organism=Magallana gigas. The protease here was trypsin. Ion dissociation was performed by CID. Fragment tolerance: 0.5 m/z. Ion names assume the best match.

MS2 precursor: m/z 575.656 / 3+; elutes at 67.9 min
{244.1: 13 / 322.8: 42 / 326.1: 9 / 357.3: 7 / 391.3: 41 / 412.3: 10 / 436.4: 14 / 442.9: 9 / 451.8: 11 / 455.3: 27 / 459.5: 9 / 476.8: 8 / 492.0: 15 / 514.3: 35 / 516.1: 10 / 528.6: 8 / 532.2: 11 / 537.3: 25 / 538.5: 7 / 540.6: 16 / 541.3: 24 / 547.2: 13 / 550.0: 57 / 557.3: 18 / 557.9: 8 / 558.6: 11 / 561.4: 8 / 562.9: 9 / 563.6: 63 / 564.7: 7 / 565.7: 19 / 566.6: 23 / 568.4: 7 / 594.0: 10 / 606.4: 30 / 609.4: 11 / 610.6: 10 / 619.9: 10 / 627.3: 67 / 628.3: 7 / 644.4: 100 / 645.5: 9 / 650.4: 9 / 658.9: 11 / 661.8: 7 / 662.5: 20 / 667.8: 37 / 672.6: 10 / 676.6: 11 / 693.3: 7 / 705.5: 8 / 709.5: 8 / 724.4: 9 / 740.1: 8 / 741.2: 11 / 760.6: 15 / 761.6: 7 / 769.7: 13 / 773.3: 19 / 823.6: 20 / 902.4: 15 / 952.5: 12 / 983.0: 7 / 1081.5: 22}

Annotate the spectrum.
- 322.8: y6^2
- 357.3: a4
- 391.3: y3
- 412.3: b8^2
- 451.8: y8^2
- 476.8: b9^2
- 514.3: b5
- 547.2: y5
- 550.0: y10^2
- 606.4: y11^2
- 609.4: b12-H2O^2 or b6-H2O
- 627.3: b6
- 628.3: b6+i
- 644.4: y6
- 645.5: y6+i
- 658.9: b13-H2O^2
- 661.8: y12-H2O^2
- 667.8: b13^2
- 724.4: b7
- 773.3: y7
- 823.6: b8
- 902.4: y8
- 952.5: b9
- 1081.5: b10

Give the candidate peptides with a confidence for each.
* IGITEIPVEEPGVPFK 99%

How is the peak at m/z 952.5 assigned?
Peak at m/z 952.5, assigned b9: the first 9 residues (IGITEIPVE), charge 1+.